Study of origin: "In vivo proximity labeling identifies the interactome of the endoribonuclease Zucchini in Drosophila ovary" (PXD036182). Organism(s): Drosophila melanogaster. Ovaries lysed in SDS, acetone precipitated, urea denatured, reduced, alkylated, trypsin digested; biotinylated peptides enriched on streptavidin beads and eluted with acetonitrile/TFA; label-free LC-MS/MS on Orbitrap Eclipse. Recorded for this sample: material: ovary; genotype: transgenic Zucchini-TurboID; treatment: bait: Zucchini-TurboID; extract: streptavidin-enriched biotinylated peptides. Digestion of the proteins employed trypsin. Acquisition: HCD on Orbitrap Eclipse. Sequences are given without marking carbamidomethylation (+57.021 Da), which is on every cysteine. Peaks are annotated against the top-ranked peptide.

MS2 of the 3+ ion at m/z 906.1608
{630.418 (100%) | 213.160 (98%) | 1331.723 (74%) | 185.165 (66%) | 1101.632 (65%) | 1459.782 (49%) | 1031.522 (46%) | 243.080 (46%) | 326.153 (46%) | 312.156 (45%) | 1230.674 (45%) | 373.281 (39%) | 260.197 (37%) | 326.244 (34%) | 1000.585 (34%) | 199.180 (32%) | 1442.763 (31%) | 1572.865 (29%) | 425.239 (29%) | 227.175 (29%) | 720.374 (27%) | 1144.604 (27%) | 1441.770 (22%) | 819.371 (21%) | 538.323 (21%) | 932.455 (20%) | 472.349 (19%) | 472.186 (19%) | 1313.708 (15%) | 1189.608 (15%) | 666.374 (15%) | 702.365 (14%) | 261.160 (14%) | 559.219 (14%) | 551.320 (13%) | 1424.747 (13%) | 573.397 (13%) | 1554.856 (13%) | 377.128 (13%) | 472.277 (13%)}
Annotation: 260.20 is y2 +LK, 472.28 is y4 +PD, 227.18 is b2 +LL, 199.18 is a2
Likeliest peptide: LLLTEQALGVLSNMKVYDQQPDLK
Match confidence: low, 60%
Neutral mass: 2715.461 Da